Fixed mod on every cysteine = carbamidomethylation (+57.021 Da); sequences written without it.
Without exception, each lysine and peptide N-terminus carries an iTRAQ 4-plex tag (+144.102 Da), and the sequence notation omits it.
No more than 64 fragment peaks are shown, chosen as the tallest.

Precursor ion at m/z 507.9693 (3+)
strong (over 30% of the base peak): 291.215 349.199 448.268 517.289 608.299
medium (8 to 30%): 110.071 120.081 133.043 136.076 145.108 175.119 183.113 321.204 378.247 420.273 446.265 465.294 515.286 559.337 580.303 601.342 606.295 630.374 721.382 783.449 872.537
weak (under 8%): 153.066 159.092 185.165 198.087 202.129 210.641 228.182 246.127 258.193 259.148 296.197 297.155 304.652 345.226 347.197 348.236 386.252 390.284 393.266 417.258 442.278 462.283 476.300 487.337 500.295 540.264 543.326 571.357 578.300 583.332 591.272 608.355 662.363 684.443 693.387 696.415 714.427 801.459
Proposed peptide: IQNTLSLVMSK
ID confidence: 90%
PTMs: only the fixed ones
Molecular formula: C61[13C]6H120N16[15N]2O19S
Theoretical neutral mass: 1520.8840 Da
Matched intensity: 16%
Cleavages seen: 9 of 10
Neutral mass: 1520.886 Da
Peak identities:
tag ion: 145.108
b(1): 258.193
y(1): 291.215
y(2): 378.247
b(2): 386.252
b(3): 500.295
b(4)-18: 583.332
b(4): 601.342
y(4): 608.355
b(5)-18: 696.415
b(5): 714.427
b(6)-18: 783.449
b(6): 801.459

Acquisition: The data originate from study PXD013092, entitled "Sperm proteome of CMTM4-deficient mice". Sample organism: Mus musculus. Experimental condition: material: sperm; itraq mix: Cmtm4 knockout and wild type. Protein cleavage by trypsin. The mass spectrometer used for acquisition was Q Exactive.